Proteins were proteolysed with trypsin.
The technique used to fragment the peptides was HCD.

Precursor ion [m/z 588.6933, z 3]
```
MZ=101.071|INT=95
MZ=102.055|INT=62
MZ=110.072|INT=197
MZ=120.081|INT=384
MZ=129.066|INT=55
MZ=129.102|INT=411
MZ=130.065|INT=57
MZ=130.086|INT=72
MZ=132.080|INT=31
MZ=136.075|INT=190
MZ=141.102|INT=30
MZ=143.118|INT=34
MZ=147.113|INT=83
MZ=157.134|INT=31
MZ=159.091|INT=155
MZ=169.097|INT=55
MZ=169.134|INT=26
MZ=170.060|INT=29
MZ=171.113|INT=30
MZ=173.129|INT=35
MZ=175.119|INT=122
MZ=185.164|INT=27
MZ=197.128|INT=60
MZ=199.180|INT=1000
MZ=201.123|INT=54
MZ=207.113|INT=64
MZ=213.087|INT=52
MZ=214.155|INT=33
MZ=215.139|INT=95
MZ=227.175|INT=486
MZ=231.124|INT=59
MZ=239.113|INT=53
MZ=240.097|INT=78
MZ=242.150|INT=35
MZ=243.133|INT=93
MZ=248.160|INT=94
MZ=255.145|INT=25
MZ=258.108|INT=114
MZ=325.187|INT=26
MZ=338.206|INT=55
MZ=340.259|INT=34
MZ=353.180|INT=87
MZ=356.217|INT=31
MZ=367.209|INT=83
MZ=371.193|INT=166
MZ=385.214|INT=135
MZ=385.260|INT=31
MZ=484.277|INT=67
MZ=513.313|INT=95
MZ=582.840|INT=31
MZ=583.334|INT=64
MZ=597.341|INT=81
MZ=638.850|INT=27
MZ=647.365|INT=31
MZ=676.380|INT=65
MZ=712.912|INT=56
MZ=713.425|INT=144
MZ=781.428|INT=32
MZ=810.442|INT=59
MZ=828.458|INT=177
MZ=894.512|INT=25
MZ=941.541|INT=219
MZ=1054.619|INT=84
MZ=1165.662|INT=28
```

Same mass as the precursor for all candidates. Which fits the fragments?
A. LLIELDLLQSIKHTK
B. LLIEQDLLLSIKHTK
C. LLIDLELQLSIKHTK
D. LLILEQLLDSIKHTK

Candidate D.

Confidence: near certain
Fragment matches: 101.071 -> Imm-Q; 102.055 -> Imm-E; 110.072 -> Imm-H; 129.102 -> y1-H2O; 130.086 -> y1-NH3; 147.113 -> y1; 173.129 -> internal-SI-CO; 199.180 -> a2; 201.123 -> internal-SI; 214.155 -> internal-QL-CO; 215.139 -> internal-LE-CO; 227.175 -> b2; 239.113 -> internal-HT; 240.097 -> internal-EQ-H2O; 242.150 -> internal-QL; 243.133 -> internal-LE; 248.160 -> y2; 258.108 -> internal-EQ; 338.206 -> internal-ILE-H2O; 340.259 -> b3; 353.180 -> internal-LEQ-H2O; 356.217 -> internal-ILE; 367.209 -> y3-H2O; 371.193 -> internal-LEQ; 385.214 -> y3; 484.277 -> internal-ILEQ; 513.313 -> y4; 582.840 -> y10-H2O++; 583.334 -> y10-NH3++; 647.365 -> y11-H2O++; 712.912 -> y12++; 713.425 -> y6; 810.442 -> y7-H2O; 828.458 -> y7; 941.541 -> y8; 1054.619 -> y9; 1165.662 -> y10-NH3